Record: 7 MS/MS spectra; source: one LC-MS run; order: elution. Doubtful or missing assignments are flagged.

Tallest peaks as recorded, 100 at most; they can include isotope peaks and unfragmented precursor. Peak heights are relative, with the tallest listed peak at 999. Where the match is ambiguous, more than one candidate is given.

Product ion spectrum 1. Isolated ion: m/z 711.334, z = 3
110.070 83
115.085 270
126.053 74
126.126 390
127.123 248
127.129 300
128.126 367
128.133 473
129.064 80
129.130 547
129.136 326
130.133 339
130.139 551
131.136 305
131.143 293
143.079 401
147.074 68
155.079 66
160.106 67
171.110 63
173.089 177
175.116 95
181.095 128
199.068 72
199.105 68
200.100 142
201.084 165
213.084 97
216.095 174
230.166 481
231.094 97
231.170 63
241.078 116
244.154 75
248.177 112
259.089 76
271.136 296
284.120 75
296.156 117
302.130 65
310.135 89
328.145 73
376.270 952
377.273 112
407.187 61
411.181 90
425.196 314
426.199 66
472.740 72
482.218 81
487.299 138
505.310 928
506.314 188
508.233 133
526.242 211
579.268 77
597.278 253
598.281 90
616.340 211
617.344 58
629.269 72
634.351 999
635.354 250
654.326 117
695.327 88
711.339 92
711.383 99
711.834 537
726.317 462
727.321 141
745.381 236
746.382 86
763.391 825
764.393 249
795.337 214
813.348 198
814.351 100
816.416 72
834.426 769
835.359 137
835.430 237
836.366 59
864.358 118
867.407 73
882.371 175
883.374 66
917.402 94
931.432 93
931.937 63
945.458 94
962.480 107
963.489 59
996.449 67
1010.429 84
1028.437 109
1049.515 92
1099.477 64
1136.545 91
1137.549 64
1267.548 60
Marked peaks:
y3: 634.351
y1: 376.270
y2: 505.310
y4: 763.391
y5: 834.426
tag reporter: 130.139
tag reporter: 129.130
cleaved tag: 230.166
tag reporter: 128.133
b2: 143.079
tag reporter: 126.126
tag reporter: 128.126
tag reporter: 130.133
tag reporter: 129.136
int. PPTE: 425.196
tag reporter: 131.136
tag reporter: 127.129
b3: 271.136
tag reporter: 131.143
a2: 115.085
int. PPTETA: 597.278
y3 13C: 635.354
y4 13C: 764.393
tag reporter: 127.123
y5 13C: 835.430
y4-H2O: 745.381
int. PPTET: 526.242
y3-H2O: 616.340
y2 13C: 506.314
int. TA: 173.089
int. SQ: 216.095
int. AE: 201.084
int. AQ: 200.100
y2-H2O: 487.299
int. PT-H2O: 181.095
int. PPT: 296.156
int. EE-H2O: 241.078
y1 13C: 377.273
y6: 962.480
int. TE: 231.094
int. TE-H2O: 213.084
y6-NH3: 945.458
y15++: 931.432
y7: 1049.515
y8: 1136.545
int. PPTETA 13C: 598.281
int. PTE-H2O: 310.135
b7: 695.327
y4-H2O 13C: 746.382
int. EE: 259.089
y2-H2O++: 244.154
int. ETA-H2O: 284.120
b9: 867.407
int. PTE: 328.145
y5-H2O: 816.416
int. PTETAE: 629.269
y6-H2O++: 472.740
int. PT: 199.105
b10: 996.449
int. TA-H2O: 155.079
int. PPTE 13C: 426.199
int. ETA: 302.130
y8 13C: 1137.549
cleaved tag 13C: 231.170
y15++ 13C: 931.937
int. PT-CO: 171.110
y6 13C: 963.489
y3-H2O 13C: 617.344
Match: AAQPPTETAESSQAEEEK(+229.16) (firm)
Protein: Neuromodulin (Gap43, P06837)
Residues: 182-199

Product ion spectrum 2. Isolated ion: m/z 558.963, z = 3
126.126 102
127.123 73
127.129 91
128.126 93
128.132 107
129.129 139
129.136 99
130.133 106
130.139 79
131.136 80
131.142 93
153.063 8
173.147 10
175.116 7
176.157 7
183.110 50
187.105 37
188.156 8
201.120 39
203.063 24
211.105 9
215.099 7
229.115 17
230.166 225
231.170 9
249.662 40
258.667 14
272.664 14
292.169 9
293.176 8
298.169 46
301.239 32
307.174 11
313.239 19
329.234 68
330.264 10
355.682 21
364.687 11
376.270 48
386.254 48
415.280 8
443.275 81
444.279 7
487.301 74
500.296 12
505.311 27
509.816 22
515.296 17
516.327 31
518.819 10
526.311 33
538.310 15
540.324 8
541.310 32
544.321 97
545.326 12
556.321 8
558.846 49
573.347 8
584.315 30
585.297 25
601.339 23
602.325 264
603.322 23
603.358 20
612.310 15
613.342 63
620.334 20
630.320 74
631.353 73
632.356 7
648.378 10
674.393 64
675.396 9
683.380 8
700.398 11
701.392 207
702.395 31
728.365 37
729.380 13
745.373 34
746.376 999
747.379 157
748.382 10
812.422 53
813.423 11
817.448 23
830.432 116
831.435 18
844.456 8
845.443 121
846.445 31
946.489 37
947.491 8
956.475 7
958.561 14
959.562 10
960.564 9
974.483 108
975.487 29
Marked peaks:
b6: 746.376
y3: 602.325
cleaved tag: 230.166
y4: 701.392
b6 13C: 747.379
tag reporter: 129.129
b7: 845.443
y5: 830.432
b8: 974.483
tag reporter: 128.132
tag reporter: 130.133
tag reporter: 126.126
tag reporter: 129.136
b4: 544.321
tag reporter: 128.126
tag reporter: 131.142
tag reporter: 127.129
b3: 443.275
tag reporter: 131.136
tag reporter: 130.139
y2-H2O: 487.301
b5: 631.353
tag reporter: 127.123
b1: 329.234
b5-H2O: 613.342
y5-H2O: 812.422
b2: 386.254
y1: 376.270
int. VE-CO: 201.120
b6-H2O: 728.365
a8: 946.489
int. DV-CO: 187.105
b4-H2O: 526.311
a1: 301.239
a4: 516.327
y4 13C: 702.395
b7 13C: 846.445
y3-H2O: 584.315
b8 13C: 975.487
y2: 505.311
y3-NH3: 585.297
int. SD: 203.063
a7: 817.448
a5: 603.358
y5 13C: 831.435
int. VE: 229.115
b4 13C: 545.326
y5-H2O 13C: 813.423
b6 13C2: 748.382
int. VE-H2O: 211.105
cleaved tag 13C: 231.170
a3: 415.280
y4-H2O: 683.380
a8 13C: 947.491
b5 13C: 632.356
b3 13C: 444.279
b8-H2O: 956.475
int. DV: 215.099
Match: (+229.16)-VGGTSDVEVN(-17.03)EK(+229.16) (fair)

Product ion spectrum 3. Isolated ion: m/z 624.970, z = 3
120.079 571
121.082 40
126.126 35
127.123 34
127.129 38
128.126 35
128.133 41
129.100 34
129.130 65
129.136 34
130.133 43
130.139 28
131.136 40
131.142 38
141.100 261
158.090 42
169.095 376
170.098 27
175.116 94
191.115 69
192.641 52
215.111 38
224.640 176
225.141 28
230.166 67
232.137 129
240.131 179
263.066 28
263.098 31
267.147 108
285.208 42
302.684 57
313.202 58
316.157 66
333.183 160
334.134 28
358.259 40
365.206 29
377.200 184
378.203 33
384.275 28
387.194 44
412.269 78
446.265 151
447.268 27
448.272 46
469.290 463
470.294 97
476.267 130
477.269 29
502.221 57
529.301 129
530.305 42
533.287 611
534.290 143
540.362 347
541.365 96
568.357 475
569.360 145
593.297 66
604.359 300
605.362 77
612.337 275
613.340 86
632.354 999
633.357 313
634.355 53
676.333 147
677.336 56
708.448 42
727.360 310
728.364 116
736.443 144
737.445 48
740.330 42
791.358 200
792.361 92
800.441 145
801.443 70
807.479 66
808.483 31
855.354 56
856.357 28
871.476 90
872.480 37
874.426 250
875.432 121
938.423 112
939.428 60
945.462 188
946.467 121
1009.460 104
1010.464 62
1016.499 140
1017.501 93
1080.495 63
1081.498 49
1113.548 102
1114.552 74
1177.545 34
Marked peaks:
b4: 632.354
b3: 533.287
imm(F): 120.079
b4-CH4SO: 568.357
b3-CH4SO: 469.290
b4 13C: 633.357
a4: 604.359
b1: 377.200
int. PAA: 240.131
y3: 333.183
y4: 446.265
b4-CH4SO 13C: 569.360
b6: 800.441
b6-CH4SO: 736.443
b3 13C: 534.290
b2: 476.267
y2: 232.137
b3-CH4SO 13C: 470.294
y1: 175.116
b7: 871.476
b2-CH4SO: 412.269
a4 13C: 605.362
b6 13C: 801.443
cleaved tag: 230.166
y3-NH3: 316.157
b7-CH4SO: 807.479
tag reporter: 129.130
int. PAAFD: 502.221
y7: 855.354
b4 13C2: 634.355
b6-CH4SO 13C: 737.445
a2: 448.272
int. PAAF: 387.194
tag reporter: 130.133
y1-NH3: 158.090
y6: 740.330
tag reporter: 128.133
tag reporter: 131.136
imm(F) 13C: 121.082
y2-NH3: 215.111
tag reporter: 131.142
tag reporter: 127.129
b7 13C: 872.480
tag reporter: 126.126
tag reporter: 128.126
tag reporter: 127.123
tag reporter: 129.136
b1 13C: 378.203
b7-CH4SO 13C: 808.483
b2 13C: 477.269
y7 13C: 856.357
int. AFD: 334.134
tag reporter: 130.139
y4 13C: 447.268
Match: (+229.16)-M(+15.99)VGVPAAFDM(+31.99)MLTGR (tentative); or (+229.16)-M(+15.99)VGVPAAFDMM(+31.99)LTGR (speculative)
The site of the modification is ambiguous.
Protein: Trifunctional enzyme subunit alpha, mitochondrial (Hadha, Q8BMS1)
Residues: 191-205

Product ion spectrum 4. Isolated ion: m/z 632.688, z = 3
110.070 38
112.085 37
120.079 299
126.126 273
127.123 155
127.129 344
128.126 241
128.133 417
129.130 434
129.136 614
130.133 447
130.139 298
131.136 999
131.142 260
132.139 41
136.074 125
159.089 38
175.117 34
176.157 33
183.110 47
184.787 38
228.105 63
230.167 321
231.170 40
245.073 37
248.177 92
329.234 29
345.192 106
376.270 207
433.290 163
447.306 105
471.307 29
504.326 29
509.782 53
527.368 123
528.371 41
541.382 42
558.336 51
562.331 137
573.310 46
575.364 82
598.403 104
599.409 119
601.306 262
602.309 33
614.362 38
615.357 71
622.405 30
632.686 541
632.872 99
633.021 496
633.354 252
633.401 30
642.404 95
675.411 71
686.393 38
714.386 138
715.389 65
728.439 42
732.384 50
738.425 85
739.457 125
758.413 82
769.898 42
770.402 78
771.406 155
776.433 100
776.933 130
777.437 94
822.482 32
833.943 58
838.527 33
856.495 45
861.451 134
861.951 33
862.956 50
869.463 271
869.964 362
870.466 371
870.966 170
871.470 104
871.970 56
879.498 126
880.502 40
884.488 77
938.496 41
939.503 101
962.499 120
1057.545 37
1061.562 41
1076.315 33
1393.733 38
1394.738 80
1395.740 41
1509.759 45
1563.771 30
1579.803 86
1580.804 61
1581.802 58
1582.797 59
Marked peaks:
tag reporter: 131.136
tag reporter: 129.136
precursor+++: 632.686
precursor+++ 13C: 633.021
tag reporter: 130.133
tag reporter: 129.130
tag reporter: 128.133
tag reporter: 127.129
cleaved tag: 230.167
imm(F): 120.079
tag reporter: 130.139
tag reporter: 126.126
b4: 601.306
tag reporter: 131.142
precursor+++ 13C2: 633.354
tag reporter: 128.126
y1: 376.270
y2: 433.290
tag reporter: 127.123
b5: 714.386
y3: 562.331
b6: 861.451
y12++ 13C: 776.933
y6: 879.498
b1: 345.192
y12++: 776.433
y12++ 13C2: 777.437
y4: 675.411
b5 13C: 715.389
b11++: 732.384
a4: 573.310
tag reporter 13C: 132.139
y6 13C: 880.502
cleaved tag 13C: 231.170
a5: 686.393
imm(R-NH3): 112.085
b8-NH3: 1057.545
b4 13C: 602.309
y5: 822.482
Match: (+229.16)-N(+0.98)AGQIFRGFLEGK(+229.16) (firm)
Protein: Synaptojanin-1 (Synj1, Q8CHC4)
Residues: 765-777

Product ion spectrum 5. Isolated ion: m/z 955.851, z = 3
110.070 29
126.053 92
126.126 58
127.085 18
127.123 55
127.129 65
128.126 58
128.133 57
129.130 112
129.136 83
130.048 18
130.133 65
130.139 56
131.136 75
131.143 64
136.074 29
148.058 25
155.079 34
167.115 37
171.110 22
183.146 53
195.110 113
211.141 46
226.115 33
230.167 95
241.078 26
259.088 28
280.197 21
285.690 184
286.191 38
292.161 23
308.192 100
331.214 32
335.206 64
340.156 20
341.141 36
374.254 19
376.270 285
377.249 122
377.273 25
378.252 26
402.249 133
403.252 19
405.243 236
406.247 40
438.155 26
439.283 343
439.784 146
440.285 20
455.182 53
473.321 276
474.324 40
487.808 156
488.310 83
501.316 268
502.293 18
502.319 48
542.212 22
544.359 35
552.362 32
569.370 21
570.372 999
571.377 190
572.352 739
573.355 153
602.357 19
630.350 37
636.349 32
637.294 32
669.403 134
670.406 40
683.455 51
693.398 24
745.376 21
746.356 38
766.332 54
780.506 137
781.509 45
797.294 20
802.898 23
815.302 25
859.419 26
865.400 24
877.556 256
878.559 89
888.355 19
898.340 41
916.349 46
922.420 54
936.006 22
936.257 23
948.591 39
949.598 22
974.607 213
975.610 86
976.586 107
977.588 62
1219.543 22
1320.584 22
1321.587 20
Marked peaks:
y3: 570.372
b4: 572.352
y6++: 439.283
y1: 376.270
y2: 473.321
b3: 501.316
y6: 877.556
int. PPPL: 405.243
y7: 974.607
y3 13C: 571.377
y3++: 285.690
y7++: 487.808
b4 13C: 573.355
y6++ 13C: 439.784
y5: 780.506
b5: 669.403
b2: 402.249
int. PP: 195.110
tag reporter: 129.130
b8: 976.586
int. PPL: 308.192
cleaved tag: 230.167
y6 13C: 878.559
y7 13C: 975.610
tag reporter: 129.136
y7++ 13C: 488.310
tag reporter: 131.136
tag reporter: 130.133
tag reporter: 127.129
tag reporter: 131.143
b8 13C: 977.588
tag reporter: 126.126
tag reporter: 128.126
tag reporter: 128.133
tag reporter: 130.139
tag reporter: 127.123
int. PGANN(+0.98): 455.182
int. PL-CO: 183.146
y4: 683.455
b3 13C: 502.319
int. PL: 211.141
y5 13C: 781.509
y2 13C: 474.324
b5 13C: 670.406
int. PPPL 13C: 406.247
a8: 948.591
y3++ 13C: 286.191
int. PP-CO: 167.115
a4: 544.359
int. PG: 155.079
int. PGA: 226.115
y3-H2O: 552.362
b1: 331.214
y1 13C: 377.273
int. PPP: 292.161
a8 13C: 949.598
int. AV: 171.110
int. PGANN(+0.98)S: 542.212
int. PGAN: 340.156
y6++ 13C2: 440.285
a2: 374.254
b2 13C: 403.252
int. PPPLP: 502.293
int. PG-CO: 127.085
Match: (+229.16)-TAVAPPPLPGANN(+0.98)SGSETPPPLPPK(+229.16) (tentative); or (+229.16)-TAVAPPPLPGAN(+0.98)NSGSETPPPLPPK(+229.16) (tentative)
Protein: WAS/WASL-interacting protein family member 3 (Wipf3, P0C7L0)
Residues: 321-345

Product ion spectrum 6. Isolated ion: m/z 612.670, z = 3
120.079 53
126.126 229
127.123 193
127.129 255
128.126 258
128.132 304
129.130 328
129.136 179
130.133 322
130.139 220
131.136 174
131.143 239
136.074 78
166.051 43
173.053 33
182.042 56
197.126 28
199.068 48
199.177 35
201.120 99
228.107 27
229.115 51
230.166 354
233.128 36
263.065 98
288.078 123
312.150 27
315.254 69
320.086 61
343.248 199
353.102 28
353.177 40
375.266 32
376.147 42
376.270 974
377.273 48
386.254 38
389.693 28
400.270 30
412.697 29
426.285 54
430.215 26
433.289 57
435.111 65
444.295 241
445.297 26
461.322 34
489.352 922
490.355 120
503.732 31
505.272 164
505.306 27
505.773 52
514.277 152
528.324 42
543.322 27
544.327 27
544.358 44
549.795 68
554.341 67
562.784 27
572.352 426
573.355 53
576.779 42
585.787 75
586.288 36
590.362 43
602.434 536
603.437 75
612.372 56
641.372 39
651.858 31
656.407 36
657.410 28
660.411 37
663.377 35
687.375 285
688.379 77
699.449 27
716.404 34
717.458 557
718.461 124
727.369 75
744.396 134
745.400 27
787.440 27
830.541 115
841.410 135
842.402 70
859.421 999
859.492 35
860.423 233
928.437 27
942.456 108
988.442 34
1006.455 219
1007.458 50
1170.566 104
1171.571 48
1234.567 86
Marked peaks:
b6: 859.421
y1: 376.270
y2: 489.352
y4: 717.458
y3: 602.434
b3: 572.352
cleaved tag: 230.166
tag reporter: 129.130
tag reporter: 130.133
tag reporter: 128.132
b4: 687.375
tag reporter: 128.126
tag reporter: 127.129
b2: 444.295
tag reporter: 131.143
b6 13C: 860.423
tag reporter: 126.126
tag reporter: 130.139
b7: 1006.455
b1: 343.248
tag reporter: 127.123
tag reporter: 129.136
tag reporter: 131.136
b6-H2O: 841.410
b5: 744.396
y4 13C: 718.461
int. N(+0.98)GD: 288.078
y2 13C: 490.355
y5: 830.541
b7-CH4SO: 942.456
b9-CH4SO: 1170.566
int. LD-CO: 201.120
int. DM(+15.99): 263.065
b9: 1234.567
b4 13C: 688.379
b5-NH3: 727.369
y3 13C: 603.437
b6-NH3: 842.402
a1: 315.254
b3-H2O: 554.341
int. N(+0.98)GDM(+15.99): 435.111
int. GDM(+15.99): 320.086
b2-H2O: 426.285
b3 13C: 573.355
int. LD: 229.115
b7 13C: 1007.458
b9-CH4SO 13C: 1171.571
y1 13C: 377.273
a3: 544.358
int. DM(+15.99)L: 376.147
b7-H2O: 988.442
a5: 716.404
int. N(+0.98)G: 173.053
b5 13C: 745.400
y4-H2O: 699.449
b2 13C: 445.297
Match: (+229.16)-LTQN(+0.98)GDM(+15.99)LDLLK(+229.16) (firm)
Protein: Dedicator of cytokinesis protein 4 (Dock4, P59764)
Residues: 578-589

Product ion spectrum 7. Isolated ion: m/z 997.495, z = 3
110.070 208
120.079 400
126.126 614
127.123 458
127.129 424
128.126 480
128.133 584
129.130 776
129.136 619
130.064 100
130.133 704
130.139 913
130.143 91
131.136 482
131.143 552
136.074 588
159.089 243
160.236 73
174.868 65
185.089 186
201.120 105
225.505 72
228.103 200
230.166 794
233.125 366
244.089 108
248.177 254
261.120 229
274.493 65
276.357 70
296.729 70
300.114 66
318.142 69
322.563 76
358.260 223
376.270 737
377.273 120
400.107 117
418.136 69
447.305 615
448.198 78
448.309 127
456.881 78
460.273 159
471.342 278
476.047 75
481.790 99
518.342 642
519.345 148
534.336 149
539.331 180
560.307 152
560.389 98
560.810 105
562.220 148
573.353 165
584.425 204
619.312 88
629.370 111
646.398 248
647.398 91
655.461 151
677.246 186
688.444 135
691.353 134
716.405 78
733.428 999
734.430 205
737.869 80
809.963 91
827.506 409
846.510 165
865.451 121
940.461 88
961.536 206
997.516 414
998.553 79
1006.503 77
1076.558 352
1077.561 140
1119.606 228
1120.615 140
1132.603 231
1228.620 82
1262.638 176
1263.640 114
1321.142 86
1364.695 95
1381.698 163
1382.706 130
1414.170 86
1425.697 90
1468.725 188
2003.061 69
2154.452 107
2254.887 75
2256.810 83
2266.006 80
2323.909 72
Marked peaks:
y5: 733.428
tag reporter: 130.139
cleaved tag: 230.166
tag reporter: 129.130
y1: 376.270
tag reporter: 130.133
y3: 518.342
tag reporter: 129.136
y2: 447.305
tag reporter: 126.126
imm(Y): 136.074
tag reporter: 128.133
tag reporter: 131.143
tag reporter: 131.136
tag reporter: 128.126
tag reporter: 127.123
tag reporter: 127.129
b6: 827.506
imm(F): 120.079
int. PY-CO: 233.125
y8: 1076.558
b2: 471.342
y4: 646.398
imm(W): 159.089
int. PY: 261.120
b8: 1119.606
y1-H2O: 358.260
y7: 961.536
y5 13C: 734.430
b3: 584.425
b11: 1468.725
int. SP: 185.089
int. PYWDD: 677.246
y9: 1262.638
y6: 846.510
b10: 1381.698
b8++: 560.307
b4: 655.461
y3 13C: 519.345
int. PYWD: 562.220
b8 13C: 1120.615
y8 13C: 1077.561
b10++: 691.353
b10 13C: 1382.706
y2 13C: 448.309
y1 13C: 377.273
y9 13C: 1263.640
y4-NH3: 629.370
int. AGD: 244.089
int. IS: 201.120
b8++ 13C: 560.810
y4 13C: 647.398
tag reporter: 130.143
y10: 1425.697
y5-NH3: 716.405
int. DSP: 300.114
Match: K(+229.16)ILAGDYEFDSPYWDDISQAAK(+229.16) (good)
Protein: CaM kinase-like vesicle-associated protein (Camkv, Q3UHL1)
Residues: 239-260

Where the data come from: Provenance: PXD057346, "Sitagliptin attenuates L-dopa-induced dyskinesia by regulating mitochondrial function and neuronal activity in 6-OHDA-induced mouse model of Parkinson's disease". The sample originates from Mus musculus. Conditions of this sample: run type: fraction series; material: striatum; mixed conditions: vehicle + L-dopa and sitagliptin + L-dopa; fraction: fraction 01. The proteins had been digested by trypsin. The peptide ions were fragmented by HCD; the mass spectrometer was Orbitrap Exploris 240.